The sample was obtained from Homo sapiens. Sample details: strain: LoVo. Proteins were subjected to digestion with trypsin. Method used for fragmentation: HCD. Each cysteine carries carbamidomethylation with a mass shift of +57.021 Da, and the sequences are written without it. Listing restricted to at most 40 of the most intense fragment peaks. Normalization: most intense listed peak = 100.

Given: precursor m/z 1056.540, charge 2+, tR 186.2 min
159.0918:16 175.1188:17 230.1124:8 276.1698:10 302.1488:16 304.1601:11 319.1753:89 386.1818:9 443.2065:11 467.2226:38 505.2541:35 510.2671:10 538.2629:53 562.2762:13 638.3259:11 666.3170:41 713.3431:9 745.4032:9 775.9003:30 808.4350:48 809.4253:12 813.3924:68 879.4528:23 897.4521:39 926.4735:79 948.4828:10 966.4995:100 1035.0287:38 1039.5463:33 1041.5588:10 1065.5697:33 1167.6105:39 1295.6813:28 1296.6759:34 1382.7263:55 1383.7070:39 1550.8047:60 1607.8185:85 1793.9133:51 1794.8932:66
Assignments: 159.09 Imm-W, 175.12 y1, 302.15 b2-NH3, 304.16 y2, 319.18 b2, 467.22 y3, 505.25 b3, 538.26 y4, 562.28 b4, 666.32 y5, 713.34 b6-NH3, 775.90 y13^2, 813.39 y6, 897.45 y15^2, 926.47 y7, 1039.55 y8, 1167.61 y9, 1295.68 y10, 1296.68 y10 M+1, 1382.73 y11, 1550.80 y13, 1607.82 y14, 1793.91 y15
Hits:
#1 [Carbamyl]-FKWGPASQQILFQAYER (99%)
Mods: carbamylation on the N-terminus
Elemental formula: C99H142N26O26
Backbone bonds with an ion: 14 of 16
From protein: Hepatocyte nuclear factor 1-alpha (HNF1A, P20823)
Protein positions: 204-220
Species: Homo sapiens